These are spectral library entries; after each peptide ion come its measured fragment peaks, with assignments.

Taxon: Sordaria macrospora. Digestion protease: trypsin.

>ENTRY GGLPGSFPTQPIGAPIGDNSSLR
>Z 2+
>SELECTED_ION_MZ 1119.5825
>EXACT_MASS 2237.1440
m/z       Rel. Int. label
155.080   3         internal PG
172.107   2
175.119   4         y1
212.104   2
224.104   4         internal PGS-H2O
242.113   4         internal PGS
259.140   3
309.154   7         internal PTQ-H2O
327.164   6         internal PTQ
341.181   4
343.177   2
361.188   6
371.170   7
389.181   4         internal PGSF
398.204   2
441.247   2         a6
469.239   2         b6
537.300   2         internal PTQPI
554.288   2
569.272   2
570.298   5
576.311   18        y5
580.284   2
588.315   16        a7
598.296   7         b7-H2O
616.306   9         b7
665.351   2
697.326   4
715.340   10
748.367   9         y7
812.419   4
885.968   2
907.461   2
914.473   2         a10
924.441   2         b10-H2O
925.452   5         b10-NH3
926.475   2
942.457   7         b10
958.494   50        y9
1006.519  15
1029.520  5         y10
1030.537  7
1053.537  2         y21-H2O 2+
1061.490  2
1086.552  29        y11
1199.631  2         y12
1263.655  2
1279.647  3         y13-NH3
1296.691  100       y13
1298.677  4
1359.716  2         b15-H2O
1372.648  3
1407.712  2         y14-NH3
1408.706  4
1424.732  8         y14
1525.792  2         y15
1526.775  5
1605.814  6         y16-NH3
1606.789  2
1622.847  53        y16
1624.829  6
1770.937  8
1913.939  2         y19
2237.316  1
Conf.: near certain

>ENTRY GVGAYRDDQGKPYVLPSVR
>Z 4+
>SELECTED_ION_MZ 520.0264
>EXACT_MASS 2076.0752
m/z       Rel. Int. label
157.090   8
175.119   7         y1
186.124   10        a3
196.474   3
214.118   3         b3
229.640   6         y4 2+
233.128   18        internal PY-CO
257.161   2         y2-NH3
261.124   17        internal PY
278.150   1
360.191   11        internal PYV
361.224   5
441.244   6         y4-NH3
448.230   2         internal GAYR
458.271   61        y4
473.276   2         internal PYVL
544.761   4
550.226   1         internal YRDD
563.258   1
571.355   22        y5
670.422   30        y6
678.283   24
718.873   1
740.368   2
753.860   1
806.340   19
833.488   20        y7
835.368   6
846.344   7
863.368   31
880.390   11
881.382   3
930.540   100       y8
991.457   44
1036.488  4
1147.558  1         b11
1148.538  2
1322.641  5
1350.643  3
1573.815  2
1792.932  2         y15
1920.993  36        y17
Conf.: near certain

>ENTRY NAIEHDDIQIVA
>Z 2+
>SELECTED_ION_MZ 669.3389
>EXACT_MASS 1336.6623
m/z       Rel. Int. label
101.068   12
110.071   4         immonium H
120.081   3
126.483   2
129.102   2
136.076   2
158.092   6         a2
166.052   2
185.165   7         internal IV-CO
186.087   6         b2
186.124   3
189.123   21        y2
197.129   2
209.139   3
213.159   8         internal IV
237.135   5
242.150   5         internal IQ
267.116   3
299.170   3         b3
301.789   2
318.190   2
333.106   2
336.202   2
359.030   11
360.029   4
398.175   6
440.711   10
454.709   2         b8 2+
463.221   6
497.164   3         internal EHDD
510.223   5         b9-NH3 2+
518.737   13        b9 2+
545.303   2
565.275   2         b5
568.286   9         y10-NH3 2+
570.266   2
575.281   3         b10 2+
609.261   2
610.248   2
641.339   2
680.299   2         b6
692.369   2
721.044   11
723.328   2
738.305   7
795.326   28        b7
812.476   2
851.388   13
862.445   2
880.416   7         a8
890.389   2
891.376   3         b8-NH3
906.349   2
908.410   42        b8
925.435   6
951.494   2
1008.468  3         a9
1018.434  2
1019.432  9
1036.469  100       b9
1096.623  2
1121.550  3
1132.526  2         b10-NH3
1149.559  28        b10
Conf.: near certain